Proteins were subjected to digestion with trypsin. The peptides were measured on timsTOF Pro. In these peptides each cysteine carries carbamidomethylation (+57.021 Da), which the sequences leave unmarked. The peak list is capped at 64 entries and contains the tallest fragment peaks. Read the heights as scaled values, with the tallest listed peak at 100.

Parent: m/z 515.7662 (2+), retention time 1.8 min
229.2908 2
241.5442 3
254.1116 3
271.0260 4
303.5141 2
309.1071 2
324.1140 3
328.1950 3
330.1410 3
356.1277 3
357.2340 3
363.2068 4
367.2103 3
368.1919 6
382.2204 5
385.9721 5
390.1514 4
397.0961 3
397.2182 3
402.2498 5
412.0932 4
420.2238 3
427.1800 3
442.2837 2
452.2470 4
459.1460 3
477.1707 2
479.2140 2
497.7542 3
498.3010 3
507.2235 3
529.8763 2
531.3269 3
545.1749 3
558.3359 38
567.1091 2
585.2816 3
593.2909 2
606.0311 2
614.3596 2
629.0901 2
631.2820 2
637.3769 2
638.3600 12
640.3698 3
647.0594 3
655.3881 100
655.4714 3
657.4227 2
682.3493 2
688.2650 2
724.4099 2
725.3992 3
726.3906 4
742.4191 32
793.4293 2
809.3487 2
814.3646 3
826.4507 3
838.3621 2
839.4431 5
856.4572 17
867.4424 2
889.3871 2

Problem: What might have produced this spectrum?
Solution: SSNSPGVQVR, probability 0.99

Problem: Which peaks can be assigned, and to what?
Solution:
655.3881: y6+
558.3359: y5+
742.4191: y7+
856.4572: y8+
638.3600: y6-NH3+
839.4431: y8-NH3+
402.2498: y3+
363.2068: y7-NH3++
328.1950: y6++
420.2238: y8-NH3++
725.3992: y7-NH3+
724.4099: y7-H2O+

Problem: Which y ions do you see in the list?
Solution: y3, y5, y6, y7 and y8.

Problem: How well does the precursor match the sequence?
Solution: Calc. m/z 515.7674, error -2.4 ppm.